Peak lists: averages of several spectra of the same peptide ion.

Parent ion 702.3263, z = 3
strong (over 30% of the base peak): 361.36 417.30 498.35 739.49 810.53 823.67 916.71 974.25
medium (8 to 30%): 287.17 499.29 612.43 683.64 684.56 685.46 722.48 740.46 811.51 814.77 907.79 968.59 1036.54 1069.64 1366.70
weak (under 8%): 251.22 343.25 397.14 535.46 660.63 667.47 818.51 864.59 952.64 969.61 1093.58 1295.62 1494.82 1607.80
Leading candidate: GTDGEAYRDATGTAQLHEGR [near certain]
Modifications: none; Molecular formula: C85H133N29O34; Bonds covered: 10 of 19
Marked peaks: 343.25 is y3-18; 361.36 is y3; 498.35 is y4; 499.29 is y4 M+1; 535.46 is y10^2+; 683.64 is y19^3+ or b14^2+; 722.48 is y6-17; 739.49 is y6; 740.46 is y6 M+1; 810.53 is y7; 811.51 is y7 M+1; 814.77 is y15-18^2+; 823.67 is y15^2+; 907.79 is y17-18^2+; 916.71 is y17^2+; 968.59 is y9; 969.61 is y9 M+1; 974.25 is y18^2+; 1036.54 is b10; 1069.64 is y10; 1295.62 is b13; 1366.70 is b14; 1494.82 is b15; 1607.80 is b16

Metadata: Organism(s): Zea mays. Tandem mass spectra were obtained by HCD. Fragment m/z values are accurate only to about 0.5.